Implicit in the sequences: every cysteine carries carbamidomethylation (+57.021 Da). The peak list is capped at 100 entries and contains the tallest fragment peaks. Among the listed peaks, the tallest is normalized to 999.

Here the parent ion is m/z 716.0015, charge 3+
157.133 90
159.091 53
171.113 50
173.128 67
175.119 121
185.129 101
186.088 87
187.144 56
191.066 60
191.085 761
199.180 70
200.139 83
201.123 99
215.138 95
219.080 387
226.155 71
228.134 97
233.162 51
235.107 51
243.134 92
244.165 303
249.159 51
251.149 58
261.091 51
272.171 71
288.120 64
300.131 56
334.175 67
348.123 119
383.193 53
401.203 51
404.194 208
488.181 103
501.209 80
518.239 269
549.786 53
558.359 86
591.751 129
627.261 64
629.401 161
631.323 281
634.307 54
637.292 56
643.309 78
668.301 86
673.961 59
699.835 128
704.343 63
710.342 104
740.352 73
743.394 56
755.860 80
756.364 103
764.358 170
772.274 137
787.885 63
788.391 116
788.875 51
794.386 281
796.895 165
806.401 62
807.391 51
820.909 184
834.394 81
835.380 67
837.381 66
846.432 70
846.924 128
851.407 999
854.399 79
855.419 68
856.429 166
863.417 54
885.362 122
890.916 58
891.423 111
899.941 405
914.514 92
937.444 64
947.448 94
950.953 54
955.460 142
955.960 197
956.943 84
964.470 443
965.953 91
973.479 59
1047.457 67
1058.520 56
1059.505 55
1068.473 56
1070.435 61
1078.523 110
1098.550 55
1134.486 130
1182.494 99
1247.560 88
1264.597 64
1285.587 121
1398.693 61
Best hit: unassigned

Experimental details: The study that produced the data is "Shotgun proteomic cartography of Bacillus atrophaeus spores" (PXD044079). The specimen is from Bacillus atrophaeus ATCC 9372. Experimental condition: strain: ATCC 9372; material: spores; extract: SDS-PAGE single band, trypsin digest. The digestion used trypsin. Mass spectrometer: Q Exactive HF.